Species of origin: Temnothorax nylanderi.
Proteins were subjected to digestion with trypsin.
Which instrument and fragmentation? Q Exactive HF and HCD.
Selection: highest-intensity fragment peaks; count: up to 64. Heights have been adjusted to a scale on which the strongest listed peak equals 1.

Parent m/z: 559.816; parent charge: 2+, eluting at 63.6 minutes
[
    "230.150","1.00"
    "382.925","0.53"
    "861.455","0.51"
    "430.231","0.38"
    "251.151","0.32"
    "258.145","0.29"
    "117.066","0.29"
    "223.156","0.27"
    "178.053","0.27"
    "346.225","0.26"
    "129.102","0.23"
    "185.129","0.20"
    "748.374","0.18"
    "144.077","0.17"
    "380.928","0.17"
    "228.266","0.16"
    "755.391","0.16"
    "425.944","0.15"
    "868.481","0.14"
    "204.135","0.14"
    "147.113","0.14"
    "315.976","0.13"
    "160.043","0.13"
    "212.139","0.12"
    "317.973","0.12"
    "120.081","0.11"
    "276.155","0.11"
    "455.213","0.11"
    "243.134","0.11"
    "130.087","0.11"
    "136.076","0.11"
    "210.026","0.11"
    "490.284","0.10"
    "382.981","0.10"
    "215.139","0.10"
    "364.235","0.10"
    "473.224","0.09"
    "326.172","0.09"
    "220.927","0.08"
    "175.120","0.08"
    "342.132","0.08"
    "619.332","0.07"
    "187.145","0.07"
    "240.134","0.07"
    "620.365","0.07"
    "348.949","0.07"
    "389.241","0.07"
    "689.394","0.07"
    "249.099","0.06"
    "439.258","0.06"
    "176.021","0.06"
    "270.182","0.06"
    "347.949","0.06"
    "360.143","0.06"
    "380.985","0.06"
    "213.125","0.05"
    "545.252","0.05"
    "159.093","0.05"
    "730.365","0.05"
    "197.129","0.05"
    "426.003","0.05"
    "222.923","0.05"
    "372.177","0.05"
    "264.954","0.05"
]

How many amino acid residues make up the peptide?
10 residues long.

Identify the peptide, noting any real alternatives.
HLLPIDPEGK
Match probability: 0.99
Lower-ranked matches: none close

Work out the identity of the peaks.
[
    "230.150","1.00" unassigned
    "382.925","0.53" unassigned
    "861.455","0.51" unassigned
    "430.231","0.38" y4
    "251.151","0.32" b2
    "258.145","0.29" unassigned
    "117.066","0.29" unassigned
    "223.156","0.27" a2
    "178.053","0.27" unassigned
    "346.225","0.26" b3-H2O
    "129.102","0.23" y1-H2O
    "185.129","0.20" unassigned
    "748.374","0.18" unassigned
    "144.077","0.17" unassigned
    "380.928","0.17" unassigned
    "228.266","0.16" unassigned
    "755.391","0.16" y7
    "425.944","0.15" unassigned
    "868.481","0.14" y8
    "204.135","0.14" y2
    "147.113","0.14" y1
    "315.976","0.13" unassigned
    "160.043","0.13" unassigned
    "212.139","0.12" unassigned
    "317.973","0.12" unassigned
    "120.081","0.11" unassigned
    "276.155","0.11" unassigned
    "455.213","0.11" IDPE internal
    "243.134","0.11" unassigned
    "130.087","0.11" y1-NH3
    "136.076","0.11" unassigned
    "210.026","0.11" unassigned
    "490.284","0.10" unassigned
    "382.981","0.10" unassigned
    "215.139","0.10" unassigned
    "364.235","0.10" b3
    "473.224","0.09" unassigned
    "326.172","0.09" PID internal
    "220.927","0.08" unassigned
    "175.120","0.08" unassigned
    "342.132","0.08" DPE internal
    "619.332","0.07" unassigned
    "187.145","0.07" unassigned
    "240.134","0.07" unassigned
    "620.365","0.07" unassigned
    "348.949","0.07" unassigned
    "389.241","0.07" unassigned
    "689.394","0.07" b6
    "249.099","0.06" unassigned
    "439.258","0.06" LPID internal
    "176.021","0.06" unassigned
    "270.182","0.06" unassigned
    "347.949","0.06" unassigned
    "360.143","0.06" unassigned
    "380.985","0.06" unassigned
    "213.125","0.05" unassigned
    "545.252","0.05" y5
    "159.093","0.05" unassigned
    "730.365","0.05" unassigned
    "197.129","0.05" unassigned
    "426.003","0.05" unassigned
    "222.923","0.05" unassigned
    "372.177","0.05" unassigned
    "264.954","0.05" unassigned
]

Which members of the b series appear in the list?
b2, b3 and b6.